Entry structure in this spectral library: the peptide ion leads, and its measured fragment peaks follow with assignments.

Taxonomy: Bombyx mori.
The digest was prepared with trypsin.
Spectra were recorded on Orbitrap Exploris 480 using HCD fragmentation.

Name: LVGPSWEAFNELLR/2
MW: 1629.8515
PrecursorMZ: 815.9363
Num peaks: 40
155.082 24 int GP
159.092 69 immonium W
175.120 55 y1
183.150 22
185.093 19 int PS
185.165 81 a2
187.109 22
200.140 32
201.123 32
213.161 28 b2
228.135 21
229.094 19
233.093 28
240.135 24
249.124 20
249.161 19
250.119 100
278.115 21
288.204 23 y2
294.183 36
316.129 19 int WE
488.261 31
616.326 22
644.379 21 y5
717.374 53
727.358 38
744.382 22
791.443 47 y6
857.466 29
862.482 92 y7
903.457 51
991.525 100 y8
1020.530 27
1040.515 26
1138.624 23
1177.605 50 y9
1180.581 28
1264.639 46 y10
1416.697 21
1418.713 63 y12
Confidence in the match: 99%

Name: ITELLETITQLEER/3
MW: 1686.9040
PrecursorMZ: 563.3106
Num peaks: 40
169.134 10
171.113 9
175.119 24 y1
187.145 35 a2
197.129 22 b2-H2O
199.180 9
211.145 11
215.140 28 b2
219.150 100
221.129 34
227.176 10
230.114 11
231.097 10
243.135 11
247.145 39
260.197 11
294.182 14
304.164 23 y2
324.230 11
326.173 15 b3-H2O
330.183 32
344.183 23 b3
348.193 26
433.206 15 y3
440.260 13
457.267 17 b4
470.335 83
546.289 30 y4
568.317 10
641.369 9
657.325 10 y5-NH3
666.457 90
674.349 21 y5
681.412 16
775.396 52 y6
779.548 12
782.450 22
868.491 12
879.511 39
880.590 57
Confidence in the match: 99%